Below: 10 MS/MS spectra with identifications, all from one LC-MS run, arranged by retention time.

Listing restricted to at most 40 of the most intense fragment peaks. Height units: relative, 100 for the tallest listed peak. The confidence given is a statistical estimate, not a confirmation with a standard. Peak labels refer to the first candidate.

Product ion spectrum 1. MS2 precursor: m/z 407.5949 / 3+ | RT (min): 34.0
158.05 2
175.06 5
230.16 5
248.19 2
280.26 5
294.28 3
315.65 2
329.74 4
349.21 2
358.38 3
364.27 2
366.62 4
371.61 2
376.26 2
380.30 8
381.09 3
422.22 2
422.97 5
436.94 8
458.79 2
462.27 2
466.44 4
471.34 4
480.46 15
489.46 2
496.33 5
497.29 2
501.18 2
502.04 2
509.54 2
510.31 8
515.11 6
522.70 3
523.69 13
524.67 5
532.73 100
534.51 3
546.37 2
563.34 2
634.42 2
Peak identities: b4++ = 436.94 | y4 = 462.27 | b5++ = 480.46 | b6++ = 523.69 | y5 = 563.34 | y6 = 634.42
Putative IDs:
1. (+229.16)-K(+229.16)ATLSSR, firm
Formula: C47[13C]8H99N13[15N]2O15
Calculated monoisotopic mass: 1219.7654 Da
Precursor mass error: -2.1 ppm
Explained intensity: 17%
Taxon: Pelagomonas calceolata
Observed mass: 1219.763 Da

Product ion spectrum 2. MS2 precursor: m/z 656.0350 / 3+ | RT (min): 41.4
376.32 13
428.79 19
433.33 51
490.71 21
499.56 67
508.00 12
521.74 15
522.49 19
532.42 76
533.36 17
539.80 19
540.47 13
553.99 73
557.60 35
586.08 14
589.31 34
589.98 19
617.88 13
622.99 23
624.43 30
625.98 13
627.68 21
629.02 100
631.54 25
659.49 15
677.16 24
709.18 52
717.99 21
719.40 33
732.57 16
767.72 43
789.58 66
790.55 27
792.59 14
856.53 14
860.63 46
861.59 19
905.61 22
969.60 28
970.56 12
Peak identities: y1 = 376.32 | b6++ = 428.79 | y2 = 433.33 | y8++ = 499.56 | y3 = 532.42 | y3 isotope = 533.36 | b8++ = 553.99 | b9++ = 589.31 | b10++ = 617.88 | y10++ = 624.43 | y4 = 631.54 | b11-H2O++ = 659.49 | b12-H2O++ = 709.18 | b12++ = 717.99 | b5 = 719.40 | y5 = 732.57 | b13++ = 767.72 | y6 = 789.58 | y6 isotope = 790.55 | b6 = 856.53 | y7 = 860.63 | y7 isotope = 861.59 | b7 = 969.60 | b7 isotope = 970.56
Putative IDs:
1. (+229.16)-M(+15.99)AGVDHIHAGTVVGK(+229.16), firm
Formula: C80[13C]8H146N22[15N]2O24S
Calculated monoisotopic mass: 1965.0872 Da
Precursor mass error: -2.0 ppm
Explained intensity: 68%
Observed mass: 1965.083 Da

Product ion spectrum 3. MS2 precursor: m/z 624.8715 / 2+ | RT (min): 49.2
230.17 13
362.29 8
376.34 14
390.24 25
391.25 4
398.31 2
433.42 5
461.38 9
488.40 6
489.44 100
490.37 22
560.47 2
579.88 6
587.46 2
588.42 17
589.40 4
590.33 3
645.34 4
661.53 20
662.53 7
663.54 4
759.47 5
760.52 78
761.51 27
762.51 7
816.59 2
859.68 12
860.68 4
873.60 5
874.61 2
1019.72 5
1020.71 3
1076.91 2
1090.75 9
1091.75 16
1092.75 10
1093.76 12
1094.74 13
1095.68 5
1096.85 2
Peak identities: a1 = 362.29 | y1 = 376.34 | b1 = 390.24 | b1 isotope = 391.25 | a2 = 461.38 | y2 = 489.44 | y2 isotope = 490.37 | a3 = 560.47 | y3-NH3 = 587.46 | b3 = 588.42 | b3 isotope = 589.40 | b4 = 645.34 | y4 = 661.53 | y4 isotope = 662.53 | y5 = 760.52 | y5 isotope = 761.51 | y6 = 859.68 | y6 isotope = 860.68 | b6 = 873.60 | b6 isotope = 874.61
Putative IDs:
1. (+229.16)-C(+57.02)VVGDIK(+229.16), firm
Formula: C49[13C]8H99N11[15N]2O15S
Calculated monoisotopic mass: 1247.7313 Da
Precursor mass error: -2.3 ppm
Explained intensity: 74%
Observed mass: 1247.728 Da

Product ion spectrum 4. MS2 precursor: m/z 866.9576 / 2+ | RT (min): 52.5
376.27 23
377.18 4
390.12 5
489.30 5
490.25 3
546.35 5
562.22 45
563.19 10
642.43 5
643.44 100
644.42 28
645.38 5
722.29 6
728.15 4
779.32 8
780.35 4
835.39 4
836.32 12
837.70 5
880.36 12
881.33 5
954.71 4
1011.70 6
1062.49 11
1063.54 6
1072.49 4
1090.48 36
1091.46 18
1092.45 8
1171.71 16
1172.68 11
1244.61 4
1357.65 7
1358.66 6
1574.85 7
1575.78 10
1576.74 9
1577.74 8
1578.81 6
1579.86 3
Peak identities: y1 = 376.27 | y1 isotope = 377.18 | b1 = 390.12 | y2 = 489.30 | y3 = 546.35 | b3 = 562.22 | b3 isotope = 563.19 | y4 = 643.44 | y4 isotope = 644.42 | b4 = 722.29 | b5 = 779.32 | b5 isotope = 780.35 | b6 = 880.36 | b6 isotope = 881.33 | y7 = 954.71 | y8 = 1011.70 | a8 = 1062.49 | b8-H2O = 1072.49 | b8 = 1090.48 | b8 isotope = 1091.46 | y9 = 1171.71 | y9 isotope = 1172.68 | b10 = 1244.61 | b11 = 1357.65 | b11 isotope = 1358.66
Putative IDs:
1. (+229.16)-C(+57.02)GDC(+57.02)GTPLPGIK(+229.16), firm
Formula: C68[13C]8H127N17[15N]2O22S2
Calculated monoisotopic mass: 1731.9054 Da
Precursor mass error: -2.7 ppm
Explained intensity: 80%
Taxon: Pelagomonas calceolata
Observed mass: 1731.901 Da

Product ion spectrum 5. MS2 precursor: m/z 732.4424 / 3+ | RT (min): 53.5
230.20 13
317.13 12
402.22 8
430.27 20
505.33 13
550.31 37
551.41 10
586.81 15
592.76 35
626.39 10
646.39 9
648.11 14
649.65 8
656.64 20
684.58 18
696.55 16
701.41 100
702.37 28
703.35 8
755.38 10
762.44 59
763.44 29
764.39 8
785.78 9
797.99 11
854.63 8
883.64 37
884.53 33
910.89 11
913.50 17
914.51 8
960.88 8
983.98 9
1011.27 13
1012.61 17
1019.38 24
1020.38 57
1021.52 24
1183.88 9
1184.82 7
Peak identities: b1 = 317.13 | a2 = 402.22 | b2 = 430.27 | y8++ = 592.76 | b4 = 626.39 | y9++ = 656.64 | b5 = 755.38 | y11++ = 785.78 | b10++ = 797.99 | b11++ = 854.63 | y13++ = 883.64 | b12++ = 910.89 | b13++ = 960.88 | b14++ = 1011.27 | b7 = 1012.61 | y8 = 1183.88 | y8 isotope = 1184.82
Putative IDs:
1. (+229.16)-SLPVEEQPK(+229.16)QIIVTR, firm
Formula: C93[13C]8H173N23[15N]2O28
Calculated monoisotopic mass: 2194.3091 Da
Precursor mass error: -1.7 ppm
Explained intensity: 31%
Observed mass: 2194.305 Da

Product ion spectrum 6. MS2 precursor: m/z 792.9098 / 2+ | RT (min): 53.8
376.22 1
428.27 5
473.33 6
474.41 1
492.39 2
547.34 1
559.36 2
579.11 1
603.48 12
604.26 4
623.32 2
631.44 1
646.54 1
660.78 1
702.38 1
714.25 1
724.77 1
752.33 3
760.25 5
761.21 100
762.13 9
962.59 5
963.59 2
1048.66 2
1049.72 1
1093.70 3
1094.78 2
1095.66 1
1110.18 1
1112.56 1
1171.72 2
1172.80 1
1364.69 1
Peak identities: y2 = 473.33 | b3 = 623.32 | y4 = 631.44 | b4-H2O = 702.38 | y7 = 962.59 | y7 isotope = 963.59 | y8 = 1093.70 | y8 isotope = 1094.78 | b8 = 1112.56
Putative IDs:
1. (+229.16)-M(+15.99)DMPSFSAPK(+229.16), firm
Formula: C64[13C]8H115N13[15N]2O20S2
Calculated monoisotopic mass: 1583.8093 Da
Precursor mass error: -2.7 ppm
Explained intensity: 13%
Observed mass: 1583.805 Da

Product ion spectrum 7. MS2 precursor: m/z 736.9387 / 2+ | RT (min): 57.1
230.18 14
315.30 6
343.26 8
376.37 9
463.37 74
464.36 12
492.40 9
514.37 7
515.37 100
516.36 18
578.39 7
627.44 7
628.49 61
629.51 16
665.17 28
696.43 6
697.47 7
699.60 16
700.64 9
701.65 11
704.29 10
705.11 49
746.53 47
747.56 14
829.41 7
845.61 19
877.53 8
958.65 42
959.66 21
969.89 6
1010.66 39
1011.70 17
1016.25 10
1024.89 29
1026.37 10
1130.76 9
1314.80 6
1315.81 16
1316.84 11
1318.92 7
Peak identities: a1 = 315.30 | b1 = 343.26 | y1 = 376.37 | y2 = 463.37 | y2 isotope = 464.36 | b3 = 515.37 | b3 isotope = 516.36 | y3 = 578.39 | b4 = 628.49 | b4 isotope = 629.51 | y5 = 746.53 | y5 isotope = 747.56 | y6 = 845.61 | b7-H2O = 877.53 | y7 = 958.65 | y7 isotope = 959.66 | b8 = 1010.66 | b8 isotope = 1011.70 | y9 = 1130.76
Putative IDs:
1. (+229.16)-LGDIVPADSK(+229.16), firm
Formula: C60[13C]8H115N13[15N]2O20
Calculated monoisotopic mass: 1471.8652 Da
Precursor mass error: -1.6 ppm
Explained intensity: 66%
Observed mass: 1471.863 Da

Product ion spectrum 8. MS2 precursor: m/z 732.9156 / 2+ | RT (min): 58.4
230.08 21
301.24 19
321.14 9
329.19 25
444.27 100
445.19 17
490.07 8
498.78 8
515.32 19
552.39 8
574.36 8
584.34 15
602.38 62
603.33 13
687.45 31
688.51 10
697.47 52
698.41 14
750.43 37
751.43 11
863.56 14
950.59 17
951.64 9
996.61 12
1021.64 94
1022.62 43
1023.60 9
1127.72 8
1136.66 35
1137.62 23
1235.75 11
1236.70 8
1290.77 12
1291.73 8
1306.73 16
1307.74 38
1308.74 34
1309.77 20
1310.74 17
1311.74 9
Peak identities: a1 = 301.24 | y2-NH3 = 321.14 | b1 = 329.19 | b2 = 444.27 | b2 isotope = 445.19 | b3 = 515.32 | y4 = 552.39 | a4 = 574.36 | b4-H2O = 584.34 | b4 = 602.38 | b4 isotope = 603.33 | b5-H2O = 697.47 | b5-H2O isotope = 698.41 | y6 = 750.43 | y6 isotope = 751.43 | y7 = 863.56 | y8 = 950.59 | y8 isotope = 951.64 | b8-H2O = 996.61 | y9 = 1021.64 | y9 isotope = 1022.62 | b9 = 1127.72 | y10 = 1136.66 | y10 isotope = 1137.62 | b10 = 1290.77 | b10 isotope = 1291.73
Putative IDs:
1. (+229.16)-VDASLPTTLYR, firm
Formula: C63[13C]4H110N15[15N]O20
Calculated monoisotopic mass: 1463.8187 Da
Precursor mass error: -1.4 ppm
Explained intensity: 74%
Taxon: Pelagomonas calceolata
Observed mass: 1463.817 Da

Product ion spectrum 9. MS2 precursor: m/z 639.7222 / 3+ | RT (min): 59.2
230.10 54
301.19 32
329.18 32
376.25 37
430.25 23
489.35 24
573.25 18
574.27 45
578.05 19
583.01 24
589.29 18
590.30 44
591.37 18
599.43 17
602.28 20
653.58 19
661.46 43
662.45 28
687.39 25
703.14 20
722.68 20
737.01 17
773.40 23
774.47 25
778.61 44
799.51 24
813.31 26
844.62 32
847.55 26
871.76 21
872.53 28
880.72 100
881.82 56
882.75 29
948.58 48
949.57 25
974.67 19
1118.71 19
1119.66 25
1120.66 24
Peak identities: b1 = 301.19 | y8++ = 573.25 | b4 = 574.27 | y3 = 661.46 | b6 = 773.40 | y4 = 774.47 | b7 = 844.62 | y6 = 974.67
Putative IDs:
1. (+229.16)-ASSVAQAVTVLK(+229.16)ER, firm
Formula: C78[13C]8H151N21[15N]2O25
Calculated monoisotopic mass: 1916.1461 Da
Precursor mass error: -0.7 ppm
Explained intensity: 20%
Taxon: Pelagomonas calceolata
Observed mass: 1916.145 Da

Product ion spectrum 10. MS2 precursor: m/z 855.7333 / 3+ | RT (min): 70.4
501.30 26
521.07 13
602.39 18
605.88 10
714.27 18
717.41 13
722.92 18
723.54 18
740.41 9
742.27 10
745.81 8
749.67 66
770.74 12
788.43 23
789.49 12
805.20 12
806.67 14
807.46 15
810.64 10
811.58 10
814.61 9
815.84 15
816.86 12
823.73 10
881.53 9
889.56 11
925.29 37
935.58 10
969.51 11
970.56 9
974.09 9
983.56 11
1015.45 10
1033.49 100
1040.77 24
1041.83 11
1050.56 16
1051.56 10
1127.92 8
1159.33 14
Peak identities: y5 = 501.30 | y6 = 602.39 | y7 = 717.41 | b11++ = 722.92 | b12-H2O++ = 749.67 | y8 = 788.43 | b14++ = 889.56 | b15++ = 925.29 | y9 = 935.58 | b6 = 969.51 | y10 = 1050.56 | y10 isotope = 1051.56
Putative IDs:
1. (+229.16)-DISFNYASTDTADFADTPTANV, good
Formula: C109[13C]4H166N25[15N]O42
Calculated monoisotopic mass: 2564.1757 Da
Precursor mass error: +0.9 ppm
Explained intensity: 38%
Taxon: Pelagomonas calceolata
Observed mass: 2564.178 Da

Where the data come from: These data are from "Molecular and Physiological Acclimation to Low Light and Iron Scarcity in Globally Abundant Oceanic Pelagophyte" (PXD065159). The sample originates from Pelagomonas calceolata. The study examines how the marine pelagophyte Pelagomonas calceolata acclimates to combined iron and light limitation. Cultures grown at high or low light and iron replete, deplete, or iron-resupplied were sampled at day and night for TMT-labelled proteomics, pooled into five TMT 10-plex sets with internal reference channels and fractionated by high-pH chromatography. Sample details: strain: CCMP1756; material: cells; medium: Aquil synthetic seawater; mixed conditions: iron replete, deplete and resupply at high and low light, day and night, plus pooled reference; fraction: 10. Digestion protease: trypsin. Setup: LTQ Orbitrap Velos, CID. Fragment masses are of low resolution, good to about 0.5 m/z.